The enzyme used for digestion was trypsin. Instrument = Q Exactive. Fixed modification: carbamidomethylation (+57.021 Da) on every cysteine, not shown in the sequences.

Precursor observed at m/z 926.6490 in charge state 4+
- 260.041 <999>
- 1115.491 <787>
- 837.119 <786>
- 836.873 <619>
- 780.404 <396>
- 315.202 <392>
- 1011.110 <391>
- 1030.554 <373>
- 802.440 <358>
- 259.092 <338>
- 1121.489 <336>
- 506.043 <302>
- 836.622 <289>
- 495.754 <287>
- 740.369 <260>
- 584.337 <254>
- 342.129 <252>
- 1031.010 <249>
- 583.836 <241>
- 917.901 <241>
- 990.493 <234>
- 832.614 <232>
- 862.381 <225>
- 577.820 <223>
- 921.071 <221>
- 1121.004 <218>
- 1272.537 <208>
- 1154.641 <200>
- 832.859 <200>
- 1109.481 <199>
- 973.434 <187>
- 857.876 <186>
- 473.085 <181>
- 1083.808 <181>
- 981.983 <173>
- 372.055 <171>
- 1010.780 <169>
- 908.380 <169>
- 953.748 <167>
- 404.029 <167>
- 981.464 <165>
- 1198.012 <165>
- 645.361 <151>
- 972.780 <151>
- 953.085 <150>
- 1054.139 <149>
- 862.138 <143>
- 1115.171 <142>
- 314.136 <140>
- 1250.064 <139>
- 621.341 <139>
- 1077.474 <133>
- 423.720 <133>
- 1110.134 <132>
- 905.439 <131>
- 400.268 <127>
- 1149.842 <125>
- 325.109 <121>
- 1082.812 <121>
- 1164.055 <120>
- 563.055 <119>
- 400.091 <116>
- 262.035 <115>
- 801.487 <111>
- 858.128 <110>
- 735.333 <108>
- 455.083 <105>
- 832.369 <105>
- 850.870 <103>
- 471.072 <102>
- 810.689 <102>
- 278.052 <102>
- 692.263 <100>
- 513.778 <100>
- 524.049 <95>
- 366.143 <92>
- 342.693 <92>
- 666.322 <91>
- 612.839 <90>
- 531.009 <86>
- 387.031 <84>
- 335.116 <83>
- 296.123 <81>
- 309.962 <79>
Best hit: EETPSEN[+0.9840]GMNN[+0.9840]GDHEVASEDGPSSVSKDPAKTTER (confidence 65%); else EETPSEN[+0.9840]GMN[+0.9840]NGDHEVASEDGPSSVSKDPAKTTER (confidence 10%); else EETPSENGMN[+0.9840]N[+0.9840]GDHEVASEDGPSSVSKDPAKTTER (confidence 10%); else anything else (confidence 15%)
Too few site-determining ions to place the modification firmly.
Neutral mass: 3702.567 Da
Fragment annotation (top candidate): y7 at 802.440; y15++ at 780.404; y19++ at 981.464; y20++ at 1031.010; y22++ at 1164.055; y24++ at 1250.064; y27+++ at 953.748; y28+++ at 972.780; y29+++ at 1011.110; y30+++ at 1054.139; y32+++ at 1115.491; b2 at 259.092; b3-H2O at 342.129; internal-PSE-H2O at 296.123; internal-PSE at 314.136; internal-VSK at 315.202